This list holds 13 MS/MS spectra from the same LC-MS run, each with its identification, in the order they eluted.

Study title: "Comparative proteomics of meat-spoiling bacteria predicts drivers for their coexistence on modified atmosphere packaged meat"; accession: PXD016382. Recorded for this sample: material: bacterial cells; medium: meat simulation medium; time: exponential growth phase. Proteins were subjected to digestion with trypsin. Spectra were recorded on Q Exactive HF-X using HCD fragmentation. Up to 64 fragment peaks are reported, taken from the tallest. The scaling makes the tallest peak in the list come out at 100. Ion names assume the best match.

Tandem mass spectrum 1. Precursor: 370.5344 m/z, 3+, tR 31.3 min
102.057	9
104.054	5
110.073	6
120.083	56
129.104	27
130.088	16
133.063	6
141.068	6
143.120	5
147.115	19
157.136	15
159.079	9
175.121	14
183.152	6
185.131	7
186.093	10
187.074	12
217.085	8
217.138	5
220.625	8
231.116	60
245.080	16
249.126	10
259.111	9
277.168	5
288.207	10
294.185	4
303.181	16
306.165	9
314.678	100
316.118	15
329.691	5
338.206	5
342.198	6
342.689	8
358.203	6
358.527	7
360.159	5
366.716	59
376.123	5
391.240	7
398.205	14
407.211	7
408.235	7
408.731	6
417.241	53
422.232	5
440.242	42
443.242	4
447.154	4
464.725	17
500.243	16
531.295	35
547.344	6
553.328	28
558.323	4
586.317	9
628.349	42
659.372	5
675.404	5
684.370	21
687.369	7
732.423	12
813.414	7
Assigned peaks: y1 147.12; y2 294.19; y3 391.24; y4 547.34; y5 675.40; y5^2+ 338.21; y6 732.42; y6^2+ 366.72; y7^2+ 417.24; y1-H2O 129.10; y1-NH3 130.09; y5-NH3^2+ 329.69; y6-NH3^2+ 358.20; y7-H2O^2+ 408.24; y7-NH3^2+ 408.73; b2-H2O 259.11; b3-H2O 360.16; a1 102.06; a2 249.13; TGQR internal 443.24; imm F 120.08
Putative peptide: EFTGQRPFK
Confidence in the match: 99%
Other contenders: none in contention
Likely co-fragmented peptide: LADEMIHQR (3+, m/z 371.53): y1 175.12; b2 185.13; y2 303.18; y3 440.24; y4 553.33; y5 684.37; y6 813.41

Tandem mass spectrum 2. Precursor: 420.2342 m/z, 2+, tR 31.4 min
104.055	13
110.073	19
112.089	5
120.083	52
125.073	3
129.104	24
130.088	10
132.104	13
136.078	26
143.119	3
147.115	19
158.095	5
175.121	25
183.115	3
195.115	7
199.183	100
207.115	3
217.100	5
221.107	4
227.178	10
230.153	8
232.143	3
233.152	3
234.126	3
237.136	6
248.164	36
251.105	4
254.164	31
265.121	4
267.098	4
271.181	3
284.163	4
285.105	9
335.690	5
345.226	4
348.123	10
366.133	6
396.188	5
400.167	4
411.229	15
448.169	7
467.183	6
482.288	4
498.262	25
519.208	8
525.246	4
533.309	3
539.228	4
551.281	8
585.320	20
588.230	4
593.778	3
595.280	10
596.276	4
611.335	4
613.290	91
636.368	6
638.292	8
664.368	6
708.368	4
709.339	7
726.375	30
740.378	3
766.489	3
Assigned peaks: y1 147.12; y2 248.16; y3 411.23; y4 498.26; y5 613.29; y6 726.38; b2 227.18; y1-H2O 129.10; y1-NH3 130.09; y2-H2O 230.15; y5-H2O 595.28; y6-H2O 708.37; a2 199.18; SY internal 251.11; YT internal 265.12; DSY-H2O internal 348.12; DSY internal 366.13; DSYT internal 467.18; imm Y 136.08
Putative peptide: LIDSYTK
Confidence in the match: 99%
Other contenders: none in contention
Likely co-fragmented peptide: FNFSHGDHEEHLGR (4+, m/z 421.20): y1 175.12; y2 232.14; y3 345.23; y4 482.29; y5 611.34; y6 740.38

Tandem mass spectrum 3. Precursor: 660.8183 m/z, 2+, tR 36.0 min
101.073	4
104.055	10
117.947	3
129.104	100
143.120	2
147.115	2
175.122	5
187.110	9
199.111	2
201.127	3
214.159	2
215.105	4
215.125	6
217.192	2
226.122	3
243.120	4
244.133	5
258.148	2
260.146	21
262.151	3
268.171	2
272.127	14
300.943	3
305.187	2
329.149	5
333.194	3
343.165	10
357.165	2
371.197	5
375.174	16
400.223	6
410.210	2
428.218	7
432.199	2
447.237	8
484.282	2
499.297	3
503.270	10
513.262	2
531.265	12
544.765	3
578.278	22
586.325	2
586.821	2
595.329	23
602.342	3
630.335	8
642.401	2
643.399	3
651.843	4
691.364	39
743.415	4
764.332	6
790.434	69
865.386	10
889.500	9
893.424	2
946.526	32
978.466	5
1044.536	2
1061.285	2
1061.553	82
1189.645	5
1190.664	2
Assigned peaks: y1 147.12; y7 764.33; y8 865.39; y9 978.47; b2 215.11; b3 343.17; y1-H2O 129.10; y2-NH3 258.15; y10-H2O^2+ 544.77; a2 187.11; imm Q 101.07; imm M 104.06
Putative peptide: DVQITGDDAMQK
Confidence in the match: 90%
Other contenders: none in contention
Likely co-fragmented peptide: MKDGVVIMNASR (2+, m/z 660.85): y1 175.12; b2 260.15; y3 333.19; b3 375.17; y4 447.24; b5 531.27; y5 578.28; b6 630.34; y6 691.36; b7 743.42; y7 790.43; y8 889.50; y9 946.53; y10 1061.55; y11 1189.65

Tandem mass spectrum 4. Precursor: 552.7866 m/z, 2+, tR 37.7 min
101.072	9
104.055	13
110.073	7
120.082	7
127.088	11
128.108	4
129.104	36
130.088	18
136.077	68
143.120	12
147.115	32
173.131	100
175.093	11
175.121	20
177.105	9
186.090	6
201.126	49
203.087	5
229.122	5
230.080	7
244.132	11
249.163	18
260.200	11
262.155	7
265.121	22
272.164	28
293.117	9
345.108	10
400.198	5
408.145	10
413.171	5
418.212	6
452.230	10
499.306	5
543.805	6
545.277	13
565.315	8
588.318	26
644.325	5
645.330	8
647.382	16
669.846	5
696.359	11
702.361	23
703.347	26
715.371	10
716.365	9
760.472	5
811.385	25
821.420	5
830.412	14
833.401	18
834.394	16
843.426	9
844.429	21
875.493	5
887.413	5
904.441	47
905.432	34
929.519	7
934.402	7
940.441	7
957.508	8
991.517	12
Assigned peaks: y1 175.12; y3 418.21; y5 588.32; y6 702.36; y7 833.40; y8 904.44; b2 201.13; b3 272.16; y3-H2O 400.20; y8-NH3 887.41; a2 173.13; imm Q 101.07; imm M 104.06
Putative peptide: SIAMNGLQDR
Confidence in the match: 99%
Other contenders: none in contention
Likely co-fragmented peptide: YEDMIYNR (2+, m/z 552.25): b2 293.12; b3 408.15; y3 452.23; y4 565.32; y5 696.36; y6 811.39

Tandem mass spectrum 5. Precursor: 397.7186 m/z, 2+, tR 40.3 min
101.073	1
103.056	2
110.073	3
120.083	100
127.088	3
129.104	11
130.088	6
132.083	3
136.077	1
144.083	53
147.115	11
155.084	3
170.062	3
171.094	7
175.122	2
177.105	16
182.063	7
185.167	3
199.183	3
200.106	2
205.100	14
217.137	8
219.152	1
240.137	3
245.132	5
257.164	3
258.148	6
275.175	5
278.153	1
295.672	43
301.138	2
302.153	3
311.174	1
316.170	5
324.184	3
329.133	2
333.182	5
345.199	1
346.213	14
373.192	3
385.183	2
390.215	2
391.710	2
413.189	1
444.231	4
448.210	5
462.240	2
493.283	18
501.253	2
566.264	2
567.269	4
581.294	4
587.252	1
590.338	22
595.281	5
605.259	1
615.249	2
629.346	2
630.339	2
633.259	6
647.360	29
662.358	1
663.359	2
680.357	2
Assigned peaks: y1 147.12; y2 275.18; y3 346.21; y4 493.28; y5 590.34; y5^2+ 295.67; y6 647.36; y6^2+ 324.18; b2 205.10; b3 302.15; y1-H2O 129.10; y1-NH3 130.09; y2-H2O 257.16; y2-NH3 258.15; a2 177.11; GP-CO internal 127.09; GP internal 155.08; AQ internal 200.11; PF-CO internal 217.14; PF internal 245.13; PFA internal 316.17; GPFA internal 373.19; PFAQ internal 444.23; imm Q 101.07; imm F 120.08
Putative peptide: FGPFAQK
Confidence in the match: 99%
Other contenders: none in contention

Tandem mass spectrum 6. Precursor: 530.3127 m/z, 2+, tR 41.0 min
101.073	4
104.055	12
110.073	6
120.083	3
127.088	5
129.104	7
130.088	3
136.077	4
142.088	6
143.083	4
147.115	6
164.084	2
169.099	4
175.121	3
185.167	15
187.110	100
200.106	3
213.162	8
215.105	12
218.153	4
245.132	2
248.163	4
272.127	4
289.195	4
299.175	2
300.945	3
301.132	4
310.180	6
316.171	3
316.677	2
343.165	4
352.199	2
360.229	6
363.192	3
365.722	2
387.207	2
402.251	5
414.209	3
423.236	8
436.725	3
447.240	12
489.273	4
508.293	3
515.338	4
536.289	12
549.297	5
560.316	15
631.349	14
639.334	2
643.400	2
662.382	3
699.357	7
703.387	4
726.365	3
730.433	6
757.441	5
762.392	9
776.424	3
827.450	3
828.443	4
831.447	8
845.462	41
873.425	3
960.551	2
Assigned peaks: y1 147.12; y2 248.16; y3 363.19; y5 549.30; y6 662.38; y7 776.42; y9 960.55; b2 213.16; y1-H2O 129.10; y1-NH3 130.09; a2 185.17
Putative peptide: VLANLSVDTK
Confidence in the match: 90%
Other contenders: none in contention
Likely co-fragmented peptide: DGMNQILNR (2+, m/z 530.77): y1 175.12; y3 402.25; y4 515.34; y5 643.40; y6 757.44

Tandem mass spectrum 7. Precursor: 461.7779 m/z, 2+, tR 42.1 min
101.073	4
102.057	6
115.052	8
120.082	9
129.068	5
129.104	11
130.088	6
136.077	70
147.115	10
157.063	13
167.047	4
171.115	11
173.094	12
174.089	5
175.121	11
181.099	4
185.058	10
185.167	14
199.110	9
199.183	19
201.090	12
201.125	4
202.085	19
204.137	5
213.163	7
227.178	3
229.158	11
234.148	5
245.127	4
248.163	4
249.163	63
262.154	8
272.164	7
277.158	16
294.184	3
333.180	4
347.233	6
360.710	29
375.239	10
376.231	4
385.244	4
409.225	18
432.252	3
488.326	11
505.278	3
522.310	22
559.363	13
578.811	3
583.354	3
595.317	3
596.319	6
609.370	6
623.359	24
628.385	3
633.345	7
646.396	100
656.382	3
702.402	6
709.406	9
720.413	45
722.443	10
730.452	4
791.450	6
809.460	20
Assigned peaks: y1 175.12; y2 262.15; y3 375.24; y4 488.33; y5 559.36; y6 646.40; y7 809.46; b2 277.16; y2-NH3 245.13; y6-H2O 628.39; y7-H2O 791.45; a2 249.16; LI-CO internal 199.18; IS internal 201.13; LI internal 227.18; SAL internal 272.16; imm Y 136.08
Putative peptide: LYSALISR
Confidence in the match: 99%
Other contenders: none in contention

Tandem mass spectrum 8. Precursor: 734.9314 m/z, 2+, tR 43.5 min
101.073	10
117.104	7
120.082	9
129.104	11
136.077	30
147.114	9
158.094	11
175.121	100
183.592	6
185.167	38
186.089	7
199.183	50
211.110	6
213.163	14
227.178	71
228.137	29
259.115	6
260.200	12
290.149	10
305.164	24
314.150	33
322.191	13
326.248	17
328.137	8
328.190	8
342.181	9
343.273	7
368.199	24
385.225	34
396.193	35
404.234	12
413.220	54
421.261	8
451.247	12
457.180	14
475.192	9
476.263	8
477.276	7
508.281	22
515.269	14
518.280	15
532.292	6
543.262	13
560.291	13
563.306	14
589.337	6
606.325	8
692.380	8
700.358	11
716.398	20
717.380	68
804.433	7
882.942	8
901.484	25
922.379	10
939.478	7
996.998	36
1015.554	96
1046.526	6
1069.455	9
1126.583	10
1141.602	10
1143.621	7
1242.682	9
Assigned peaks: y1 147.11; y5 477.28; y6 606.33; y10 1015.55; y10^2+ 508.28; y11 1143.62; y12 1242.68; b2 227.18; b3 326.25; y1-H2O 129.10; y9-NH3 901.48; y9-NH3^2+ 451.25; y11-NH3 1126.58; y11-H2O^2+ 563.31; a2 199.18; imm Q 101.07
Putative peptide: LIVQPALQEAGTTK
Confidence in the match: 90%
Other contenders: none in contention
Likely co-fragmented peptide: LVDLTDRAEQYPSQLSGGQK (3+, m/z 735.72): b2 213.16; b3 328.19; y6 589.34; y8 804.43; b10 1141.60

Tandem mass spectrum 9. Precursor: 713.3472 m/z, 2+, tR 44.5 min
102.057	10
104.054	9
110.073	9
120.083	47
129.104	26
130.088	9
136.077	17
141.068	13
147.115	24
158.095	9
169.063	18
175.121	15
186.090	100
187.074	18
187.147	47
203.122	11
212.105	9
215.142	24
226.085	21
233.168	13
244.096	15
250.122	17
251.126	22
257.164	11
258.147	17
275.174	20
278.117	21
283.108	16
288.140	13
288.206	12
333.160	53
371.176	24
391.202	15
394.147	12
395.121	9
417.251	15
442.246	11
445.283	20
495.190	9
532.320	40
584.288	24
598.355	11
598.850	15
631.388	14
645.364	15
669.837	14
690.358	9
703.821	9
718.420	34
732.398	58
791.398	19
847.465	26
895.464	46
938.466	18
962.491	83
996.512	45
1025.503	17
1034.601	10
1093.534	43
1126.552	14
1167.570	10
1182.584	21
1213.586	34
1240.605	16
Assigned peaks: y1 147.12; y2 275.17; y4 445.28; y5 532.32; y6 631.39; y7 718.42; y8 847.47; y9 962.49; y10 1093.53; y11 1240.61; b2 186.09; b3 333.16; y1-H2O 129.10; y1-NH3 130.09; y2-H2O 257.16; y2-NH3 258.15; b2-NH3 169.06; a2 158.10; FMD internal 394.15; imm E 102.06; imm M 104.05; imm F 120.08
Putative peptide: ANFMDESVSGIQK
Confidence in the match: 99%
Other contenders: none in contention
Likely co-fragmented peptide: ENGETYSLDELR (2+, m/z 713.34): y1 175.12; b2 244.10; y2 288.21; y3 417.25; y5 645.36; y6 732.40; y7 895.46; y8 996.51; y10 1182.58

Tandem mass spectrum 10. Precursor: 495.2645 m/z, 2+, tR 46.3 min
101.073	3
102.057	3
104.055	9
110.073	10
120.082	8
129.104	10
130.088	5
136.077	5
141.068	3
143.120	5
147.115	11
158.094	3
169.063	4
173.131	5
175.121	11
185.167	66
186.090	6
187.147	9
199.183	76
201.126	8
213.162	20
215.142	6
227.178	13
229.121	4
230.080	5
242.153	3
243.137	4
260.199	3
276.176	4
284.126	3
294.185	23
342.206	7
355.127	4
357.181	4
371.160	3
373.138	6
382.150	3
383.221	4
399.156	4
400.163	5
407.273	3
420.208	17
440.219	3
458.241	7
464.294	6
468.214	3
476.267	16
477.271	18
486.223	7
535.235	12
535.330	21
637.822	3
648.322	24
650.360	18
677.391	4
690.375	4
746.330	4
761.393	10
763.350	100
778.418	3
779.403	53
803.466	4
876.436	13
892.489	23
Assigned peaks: y1 175.12; y3 420.21; y4 535.24; y5 648.32; y6 763.35; y7 876.44; b2 227.18; b3 342.21; y1-NH3 158.09; y6-NH3 746.33; a2 199.18; imm M 104.06
Putative peptide: LIDLDNMR
Confidence in the match: 99%
Other contenders: none in contention

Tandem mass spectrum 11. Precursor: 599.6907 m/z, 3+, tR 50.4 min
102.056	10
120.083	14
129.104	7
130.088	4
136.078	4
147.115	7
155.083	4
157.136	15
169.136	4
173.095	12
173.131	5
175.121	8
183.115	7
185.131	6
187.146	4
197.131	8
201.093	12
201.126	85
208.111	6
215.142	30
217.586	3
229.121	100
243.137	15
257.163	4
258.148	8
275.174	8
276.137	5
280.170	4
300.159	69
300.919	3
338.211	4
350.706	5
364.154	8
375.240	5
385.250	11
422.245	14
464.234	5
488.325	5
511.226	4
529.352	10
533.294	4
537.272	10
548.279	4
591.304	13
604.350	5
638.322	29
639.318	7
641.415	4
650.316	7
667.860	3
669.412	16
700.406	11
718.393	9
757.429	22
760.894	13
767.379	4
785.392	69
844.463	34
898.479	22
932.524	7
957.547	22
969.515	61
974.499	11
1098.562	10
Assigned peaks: y1 175.12; y6 604.35; y7 718.39; y9 932.52; b7 669.41; a7 641.42
Putative peptide: RASLGLAPVTLNASLSAR
Confidence in the match: 90%
Other contenders: none in contention
Likely co-fragmented peptide: EILSGPDILSR (2+, m/z 600.34): b2 243.14; y3 375.24; y4 488.33; y6 700.41; y7 757.43; y8 844.46; y9 957.55

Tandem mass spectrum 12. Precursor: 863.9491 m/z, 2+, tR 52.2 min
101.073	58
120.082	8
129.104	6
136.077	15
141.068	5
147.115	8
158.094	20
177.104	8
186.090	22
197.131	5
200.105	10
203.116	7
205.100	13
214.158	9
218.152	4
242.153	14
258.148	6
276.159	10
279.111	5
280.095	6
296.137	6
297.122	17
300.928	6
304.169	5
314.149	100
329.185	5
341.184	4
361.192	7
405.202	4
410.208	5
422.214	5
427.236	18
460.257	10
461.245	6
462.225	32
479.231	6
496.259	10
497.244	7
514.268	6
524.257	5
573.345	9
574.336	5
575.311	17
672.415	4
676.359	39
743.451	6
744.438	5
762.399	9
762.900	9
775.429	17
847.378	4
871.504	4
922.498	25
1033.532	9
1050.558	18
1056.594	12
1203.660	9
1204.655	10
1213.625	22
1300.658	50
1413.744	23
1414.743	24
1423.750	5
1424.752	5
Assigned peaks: y1 147.12; y2 276.16; y3 405.20; y4 462.23; y5 575.31; y6 676.36; y7 775.43; y8 922.50; y9 1050.56; y10 1213.63; y11 1300.66; y12 1413.74; b2 186.09; b3 314.15; b4 427.24; b5 514.27; y1-H2O 129.10; y2-H2O 258.15; y9-NH3 1033.53; y13-H2O^2+ 762.40; b3-H2O 296.14; b3-NH3 297.12; b4-NH3 410.21; b5-H2O 496.26; b5-NH3 497.24; a2 158.09; AQ internal 200.11; QL-CO internal 214.16; QL internal 242.15; QLS internal 329.19; imm Q 101.07; imm F 120.08; imm Y 136.08; y13-H2O^2+ isotope 762.90; y12 isotope 1414.74
Putative peptide: NAQLSYQFVTLGEEK
Confidence in the match: 99%
Other contenders: none in contention

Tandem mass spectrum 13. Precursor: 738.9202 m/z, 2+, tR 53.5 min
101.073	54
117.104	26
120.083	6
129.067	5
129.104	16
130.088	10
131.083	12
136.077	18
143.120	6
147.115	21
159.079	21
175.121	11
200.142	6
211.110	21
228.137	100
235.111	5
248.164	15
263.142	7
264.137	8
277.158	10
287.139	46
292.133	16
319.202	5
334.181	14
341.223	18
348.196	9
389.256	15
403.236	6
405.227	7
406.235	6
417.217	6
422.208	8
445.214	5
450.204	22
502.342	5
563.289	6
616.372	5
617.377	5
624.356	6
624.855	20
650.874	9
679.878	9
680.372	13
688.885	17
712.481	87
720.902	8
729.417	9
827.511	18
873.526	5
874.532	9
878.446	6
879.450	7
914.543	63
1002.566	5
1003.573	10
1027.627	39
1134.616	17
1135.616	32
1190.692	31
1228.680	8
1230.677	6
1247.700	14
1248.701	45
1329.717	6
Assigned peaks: y1 175.12; y3 389.26; y4 502.34; y6 712.48; y7 827.51; y8 914.54; y9 1027.63; y10 1190.69; b2 159.08; b3 287.14; b4 450.20; b5 563.29; y11-H2O^2+ 650.87; a2 131.08; a4 422.21; imm Q 101.07; imm Y 136.08
Putative peptide: SAQYLSDPIITIR
Confidence in the match: 90%
Other contenders: none in contention